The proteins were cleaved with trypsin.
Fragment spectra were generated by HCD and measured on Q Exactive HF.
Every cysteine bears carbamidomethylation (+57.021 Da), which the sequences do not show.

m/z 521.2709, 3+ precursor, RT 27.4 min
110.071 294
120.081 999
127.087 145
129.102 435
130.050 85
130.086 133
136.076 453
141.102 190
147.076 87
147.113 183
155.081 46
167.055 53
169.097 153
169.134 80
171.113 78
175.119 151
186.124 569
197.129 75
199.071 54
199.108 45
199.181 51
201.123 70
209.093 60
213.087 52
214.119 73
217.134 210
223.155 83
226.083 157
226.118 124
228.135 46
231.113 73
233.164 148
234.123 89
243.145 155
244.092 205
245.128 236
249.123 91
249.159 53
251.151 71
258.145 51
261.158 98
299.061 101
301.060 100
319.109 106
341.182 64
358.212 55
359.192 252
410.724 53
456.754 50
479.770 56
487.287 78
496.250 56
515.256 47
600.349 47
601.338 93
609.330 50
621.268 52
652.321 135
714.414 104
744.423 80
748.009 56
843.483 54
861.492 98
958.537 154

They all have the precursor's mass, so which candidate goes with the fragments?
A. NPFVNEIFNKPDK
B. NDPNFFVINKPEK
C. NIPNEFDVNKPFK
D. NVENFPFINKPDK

D; NVENFPFINKPDK.

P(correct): 99%
Annotation: 147.11 (y1); 359.19 (y3); 487.29 (y4); 714.41 (y6); 958.54 (y8); 479.77 (y8^2); 214.12 (b2); 129.10 (y1-H2O); 130.09 (y1-NH3); 341.18 (y3-H2O); 186.12 (a2); 358.21 (internal PFI); 600.35 (internal PFINK); 120.08 (imm(F))